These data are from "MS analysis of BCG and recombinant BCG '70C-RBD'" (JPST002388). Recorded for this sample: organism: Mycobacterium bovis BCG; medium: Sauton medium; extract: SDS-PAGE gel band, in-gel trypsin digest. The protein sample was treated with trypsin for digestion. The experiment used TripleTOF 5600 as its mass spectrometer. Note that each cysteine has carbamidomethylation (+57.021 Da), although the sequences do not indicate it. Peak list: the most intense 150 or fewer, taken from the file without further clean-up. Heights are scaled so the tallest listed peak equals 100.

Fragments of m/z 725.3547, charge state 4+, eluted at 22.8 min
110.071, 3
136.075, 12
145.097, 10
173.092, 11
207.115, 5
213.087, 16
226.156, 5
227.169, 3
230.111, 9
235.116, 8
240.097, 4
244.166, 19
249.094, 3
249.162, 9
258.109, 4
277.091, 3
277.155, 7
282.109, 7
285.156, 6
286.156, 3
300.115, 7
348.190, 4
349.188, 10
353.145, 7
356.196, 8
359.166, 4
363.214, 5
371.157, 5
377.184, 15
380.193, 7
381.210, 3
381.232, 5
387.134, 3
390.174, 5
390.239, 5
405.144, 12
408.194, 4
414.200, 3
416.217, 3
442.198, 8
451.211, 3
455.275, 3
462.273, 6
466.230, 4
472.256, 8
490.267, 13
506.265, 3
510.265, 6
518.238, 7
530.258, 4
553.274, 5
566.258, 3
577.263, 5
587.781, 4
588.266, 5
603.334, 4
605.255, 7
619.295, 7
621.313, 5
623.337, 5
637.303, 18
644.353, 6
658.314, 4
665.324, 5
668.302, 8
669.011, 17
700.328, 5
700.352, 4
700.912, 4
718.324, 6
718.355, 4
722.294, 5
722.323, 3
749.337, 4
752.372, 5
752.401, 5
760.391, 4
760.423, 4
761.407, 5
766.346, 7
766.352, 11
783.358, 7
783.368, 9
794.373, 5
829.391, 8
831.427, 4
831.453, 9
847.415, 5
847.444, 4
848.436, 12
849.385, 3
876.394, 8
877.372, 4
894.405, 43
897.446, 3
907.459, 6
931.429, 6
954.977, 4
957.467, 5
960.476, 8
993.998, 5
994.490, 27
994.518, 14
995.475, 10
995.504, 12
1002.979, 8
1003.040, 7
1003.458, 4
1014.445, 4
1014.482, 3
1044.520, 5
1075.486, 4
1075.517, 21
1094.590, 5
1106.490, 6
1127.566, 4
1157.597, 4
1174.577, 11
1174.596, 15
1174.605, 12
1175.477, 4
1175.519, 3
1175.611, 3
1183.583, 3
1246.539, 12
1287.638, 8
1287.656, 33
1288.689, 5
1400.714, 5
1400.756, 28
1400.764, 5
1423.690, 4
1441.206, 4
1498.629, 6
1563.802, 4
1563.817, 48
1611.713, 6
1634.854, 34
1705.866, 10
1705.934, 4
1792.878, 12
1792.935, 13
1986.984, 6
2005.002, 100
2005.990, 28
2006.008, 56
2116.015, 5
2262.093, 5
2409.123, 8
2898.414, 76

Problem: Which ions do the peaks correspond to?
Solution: immonium H at 110.071; immonium Y at 136.075; a2 at 145.097; b2 at 173.092; internal-PD at 213.087; y2-H2O at 226.156; b3 at 230.111; internal-HP at 235.116; internal-EQ-H2O at 240.097; y2 at 244.166; internal-YL-CO at 249.162; internal-EQ at 258.109; internal-YL at 277.155; internal-PDS-H2O at 282.109; internal-PDS at 300.115; internal-AYL at 348.190; a4 at 349.188; y9+++ at 359.166; y3-H2O at 363.214; internal-PDSA at 371.157; b4 at 377.184; internal-HLE at 380.193; y3 at 381.232; internal-M(+15.99)EQ-H2O at 387.134; internal-IM(+15.99)E at 390.174; internal-YLI at 390.239; internal-M(+15.99)EQ at 405.144; internal-FIM(+15.99) at 408.194; y7++ at 416.217; internal-PDSAA at 442.198; a5 at 462.273; b5-H2O at 472.256; b5 at 490.267; y4 at 510.265; y10++ at 587.781; internal-PDSAAY at 605.255; b6-H2O at 619.295; y5 at 623.337; b6 at 637.303; y11++ at 644.353; y18+++ at 669.011; y6 at 760.423; b7 at 766.346; y7 at 831.453; b8-H2O at 876.394; b8-NH3 at 877.372; b8 at 894.405; y8 at 960.476; y18-H2O++ at 993.998; y18-NH3++ at 994.490; y18++ at 1002.979; y9 at 1075.517; b10 at 1106.490; y10-NH3 at 1157.597; y10 at 1174.577; b11-H2O at 1175.519; b12-H2O at 1246.539; y11 at 1287.656; y12 at 1400.756; b14 at 1498.629; y13 at 1563.817; b15 at 1611.713; y14 at 1634.854; y15 at 1705.866; y16 at 1792.935; y18-H2O at 1986.984; y18 at 2005.002; y18 iso1 at 2005.990; y18 iso1 at 2006.008; y19-NH3 at 2116.015; y20 at 2262.093; y21 at 2409.123; p at 2898.414

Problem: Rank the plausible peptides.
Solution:
  TAGFIM(+15.99)EQPDSAAYLIVDEAHLEHPK, 99%

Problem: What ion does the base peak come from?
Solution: m/z 2005.002 represents y18, namely the last 18 residues (PDSAAYLIVDEAHLEHPK), charge 1+.

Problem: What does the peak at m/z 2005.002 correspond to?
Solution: Ion: y18. m/z: 2005.002. Corresponds to the last 18 residues (PDSAAYLIVDEAHLEHPK), charge 1+.

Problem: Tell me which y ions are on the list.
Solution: y2, y3, y4, y5, y6, y7, y8, y9, y10, y11, y12, y13, y14, y15, y16, y18, y20 and y21.